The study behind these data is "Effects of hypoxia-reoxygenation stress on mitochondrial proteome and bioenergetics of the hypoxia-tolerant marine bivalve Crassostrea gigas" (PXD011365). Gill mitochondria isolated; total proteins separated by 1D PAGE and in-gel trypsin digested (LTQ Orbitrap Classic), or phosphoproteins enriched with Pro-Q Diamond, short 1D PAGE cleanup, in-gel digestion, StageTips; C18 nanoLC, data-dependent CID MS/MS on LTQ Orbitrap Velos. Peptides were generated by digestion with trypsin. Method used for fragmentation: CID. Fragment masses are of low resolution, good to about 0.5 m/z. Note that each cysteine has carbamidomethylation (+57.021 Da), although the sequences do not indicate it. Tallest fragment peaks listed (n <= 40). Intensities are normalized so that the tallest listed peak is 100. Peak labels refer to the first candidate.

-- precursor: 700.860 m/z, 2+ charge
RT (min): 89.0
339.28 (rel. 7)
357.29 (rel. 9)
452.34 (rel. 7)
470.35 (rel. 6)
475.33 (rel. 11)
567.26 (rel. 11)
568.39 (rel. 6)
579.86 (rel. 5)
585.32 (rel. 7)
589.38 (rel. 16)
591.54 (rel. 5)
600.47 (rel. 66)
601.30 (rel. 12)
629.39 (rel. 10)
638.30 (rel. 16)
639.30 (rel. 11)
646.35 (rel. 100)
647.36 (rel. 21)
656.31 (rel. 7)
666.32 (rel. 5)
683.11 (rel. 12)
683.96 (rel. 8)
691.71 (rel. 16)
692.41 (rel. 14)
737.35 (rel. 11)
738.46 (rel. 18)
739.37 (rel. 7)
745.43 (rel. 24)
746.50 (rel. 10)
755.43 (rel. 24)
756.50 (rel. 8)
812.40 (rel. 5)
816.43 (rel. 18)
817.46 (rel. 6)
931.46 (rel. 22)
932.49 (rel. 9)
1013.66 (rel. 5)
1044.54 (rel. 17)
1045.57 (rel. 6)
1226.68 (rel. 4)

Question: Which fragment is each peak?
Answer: y4+ 475.33, y5+ 589.38, y6+ 646.35, y7+ 745.43, y8+ 816.43, y9+ 931.46, y10+ 1044.54, b3+ 357.29, b4+ 470.35, b5+ 585.32, b6+ 656.31, b7+ 755.43, b8+ 812.40, b10+ 1013.66, b12+ 1226.68, y6-NH3+ 629.39, b3-H2O+ 339.28, b4-H2O+ 452.34, b5-H2O+ 567.26, b6-H2O+ 638.30, b7-H2O+ 737.35, b7-NH3+ 738.46, precursor-H2O++ 691.71, y6+ M+1 647.36, b7-NH3+ M+1 739.37, y7+ M+1 746.50, b7+ M+1 756.50, y8+ M+1 817.46, y9+ M+1 932.49, y10+ M+1 1045.57

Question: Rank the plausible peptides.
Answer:
  ENILDAVGNSNVR, 99%

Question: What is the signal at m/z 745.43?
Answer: m/z 745.43 is labelled y7+, which refers to the last 7 residues (VGNSNVR), charge 1+.

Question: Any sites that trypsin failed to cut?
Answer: No site was missed.

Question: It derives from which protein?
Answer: LRAT domain-containing protein (A0A8W8NW02), residues 95 to 107.